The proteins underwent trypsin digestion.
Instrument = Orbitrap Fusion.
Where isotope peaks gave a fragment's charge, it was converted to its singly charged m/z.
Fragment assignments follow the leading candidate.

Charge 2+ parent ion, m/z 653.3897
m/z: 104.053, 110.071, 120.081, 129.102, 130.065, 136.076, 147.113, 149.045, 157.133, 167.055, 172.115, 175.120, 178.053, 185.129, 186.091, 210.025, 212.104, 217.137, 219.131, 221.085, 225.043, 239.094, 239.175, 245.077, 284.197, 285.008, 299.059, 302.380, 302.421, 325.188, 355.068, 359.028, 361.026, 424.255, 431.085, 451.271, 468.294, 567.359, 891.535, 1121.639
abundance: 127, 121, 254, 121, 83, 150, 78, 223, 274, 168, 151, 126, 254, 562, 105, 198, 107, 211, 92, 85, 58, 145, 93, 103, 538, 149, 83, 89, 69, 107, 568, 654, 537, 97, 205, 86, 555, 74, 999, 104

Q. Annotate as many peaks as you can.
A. y(1) +R (175.120), y(4) +PPV (468.294), y(5) +V (567.359), y(8) +PNL (891.535), y(10) +VM (1121.639), b(2) +AI (185.129), b(3) +V (284.197), y(4)-17 (451.271), a(2) (157.133), internal PNL (325.188), internal PNLV (424.255), immonium M (104.053)

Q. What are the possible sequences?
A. AIVMPNLVPPVR (0.99)

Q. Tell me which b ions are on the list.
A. b2 and b3.

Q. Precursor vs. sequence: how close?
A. The calculated m/z equals 653.3892; accordingly, the error equals +0.8 ppm.

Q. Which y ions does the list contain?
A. y1, y4, y5, y8 and y10.